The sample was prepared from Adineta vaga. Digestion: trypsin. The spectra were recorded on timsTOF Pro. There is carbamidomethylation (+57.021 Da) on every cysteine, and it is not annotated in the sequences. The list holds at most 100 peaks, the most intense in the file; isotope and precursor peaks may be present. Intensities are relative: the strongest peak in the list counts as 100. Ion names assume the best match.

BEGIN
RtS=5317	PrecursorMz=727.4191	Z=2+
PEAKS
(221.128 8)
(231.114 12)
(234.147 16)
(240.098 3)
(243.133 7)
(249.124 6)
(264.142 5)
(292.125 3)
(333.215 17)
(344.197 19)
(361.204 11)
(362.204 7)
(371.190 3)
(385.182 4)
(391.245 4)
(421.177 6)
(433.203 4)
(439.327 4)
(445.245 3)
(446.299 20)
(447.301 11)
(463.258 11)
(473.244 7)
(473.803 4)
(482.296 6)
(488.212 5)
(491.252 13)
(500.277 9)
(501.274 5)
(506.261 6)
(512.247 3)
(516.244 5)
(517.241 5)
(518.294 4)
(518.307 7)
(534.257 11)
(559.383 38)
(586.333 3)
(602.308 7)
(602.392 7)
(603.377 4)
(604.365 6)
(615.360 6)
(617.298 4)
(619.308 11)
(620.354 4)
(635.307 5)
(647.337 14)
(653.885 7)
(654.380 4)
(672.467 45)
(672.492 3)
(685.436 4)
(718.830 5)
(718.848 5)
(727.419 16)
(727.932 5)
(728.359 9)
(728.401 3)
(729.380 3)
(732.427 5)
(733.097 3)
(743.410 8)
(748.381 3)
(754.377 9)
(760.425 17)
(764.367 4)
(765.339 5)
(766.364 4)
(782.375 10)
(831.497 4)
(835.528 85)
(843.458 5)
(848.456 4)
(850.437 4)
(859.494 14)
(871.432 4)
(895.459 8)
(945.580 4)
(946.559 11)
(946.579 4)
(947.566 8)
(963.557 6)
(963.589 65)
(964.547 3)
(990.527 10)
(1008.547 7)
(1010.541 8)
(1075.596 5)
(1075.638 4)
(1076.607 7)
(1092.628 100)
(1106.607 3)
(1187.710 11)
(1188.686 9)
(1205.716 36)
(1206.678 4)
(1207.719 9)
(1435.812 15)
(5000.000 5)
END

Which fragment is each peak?
y2 +SK: 234.147
y3 +V: 333.215
y4 +L: 446.299
y5 +L: 559.383
y6 +L: 672.467
y7 +Y: 835.528
y8 +Q: 963.589
y8(2+): 482.296
y9 +E: 1092.628
y10 +I: 1205.716
y11(2+) +T: 653.885
b2 +FT: 249.124
b4 +IE: 491.252
b5 +Q: 619.308
b6 +Y: 782.375
b7 +L: 895.459
b8 +L: 1008.547
y8-H2O: 945.580
y8-NH3: 946.559
y9-NH3: 1075.596
y10-H2O: 1187.710
y10-NH3: 1188.686
b2-H2O: 231.114
b3-H2O: 344.197
b4-H2O: 473.244
b6-H2O: 764.367
b6-NH3: 765.339
b8-H2O: 990.527
a2: 221.128
a4: 463.258
a6: 754.377
precursor(2+): 727.419
int(IE): 243.133
int(LLLV): 439.327
int(IEQY): 534.257
y4+i: 447.301
y8-H2O+i: 946.579
y8-NH3+i: 947.566

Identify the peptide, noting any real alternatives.
FTIEQYLLLVSK
How sure: confident

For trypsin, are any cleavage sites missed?
Missed sites: 0.

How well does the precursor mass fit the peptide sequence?
m/z calculated: 727.4187. Resulting error: +0.6 ppm.

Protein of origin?
Glutamate--cysteine ligase (EDS130_LOCUS20740, A0A814Q7A3, Adineta ricciae), residues 524 to 535.